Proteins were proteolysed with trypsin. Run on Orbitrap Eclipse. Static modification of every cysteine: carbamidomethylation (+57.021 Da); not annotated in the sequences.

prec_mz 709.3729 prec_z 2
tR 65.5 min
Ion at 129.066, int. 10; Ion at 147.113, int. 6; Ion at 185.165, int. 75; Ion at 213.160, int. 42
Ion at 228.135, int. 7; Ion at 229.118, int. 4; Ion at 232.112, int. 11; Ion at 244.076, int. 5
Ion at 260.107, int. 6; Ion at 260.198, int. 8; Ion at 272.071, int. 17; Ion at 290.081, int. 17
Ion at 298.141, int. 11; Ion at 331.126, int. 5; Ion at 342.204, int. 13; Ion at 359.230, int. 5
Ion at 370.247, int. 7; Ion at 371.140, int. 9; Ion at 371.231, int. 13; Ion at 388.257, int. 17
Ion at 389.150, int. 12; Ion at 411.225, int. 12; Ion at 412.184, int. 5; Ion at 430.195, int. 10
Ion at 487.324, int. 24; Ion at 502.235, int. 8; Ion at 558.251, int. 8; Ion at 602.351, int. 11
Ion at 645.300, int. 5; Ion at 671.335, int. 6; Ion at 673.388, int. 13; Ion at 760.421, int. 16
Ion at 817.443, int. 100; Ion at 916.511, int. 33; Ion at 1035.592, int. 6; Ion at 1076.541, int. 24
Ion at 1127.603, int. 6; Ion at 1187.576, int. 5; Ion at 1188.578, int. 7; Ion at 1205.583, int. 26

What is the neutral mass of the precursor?
The m/z less the proton mass (1.00728), all multiplied by 2, is 1416.731 Da.

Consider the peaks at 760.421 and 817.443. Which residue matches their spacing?
gap=57.022; residue=glycine (G); residue mass=57.021

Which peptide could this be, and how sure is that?
LVECVGSADVQLK
Estimated confidence: 0.99

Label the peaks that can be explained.
147.11: y1
260.20: y2
388.26: y3
487.32: y4
602.35: y5
673.39: y6
760.42: y7
817.44: y8
916.51: y9
1076.54: y10
1205.58: y11
213.16: b2
342.20: b3
502.24: b4
370.25: y3-18
371.23: y3-17
1187.58: y11-18
185.17: a2
228.14: VQ internal
229.12: VE internal
232.11: CV-28 internal
260.11: CV internal
272.07: EC-18 internal
290.08: EC internal
331.13: GSAD internal
371.14: VEC-18 internal
389.15: VEC internal
1188.58: y11-18 M+1

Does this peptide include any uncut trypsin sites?
No, none.

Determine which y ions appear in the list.
y1, y2, y3, y4, y5, y6, y7, y8, y9, y10 and y11.

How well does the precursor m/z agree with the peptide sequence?
Expected m/z 709.3714; deviation +2.1 ppm.

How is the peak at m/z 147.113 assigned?
At m/z 147.113 the ion is y1, which denotes the last residue (K), charge 1+.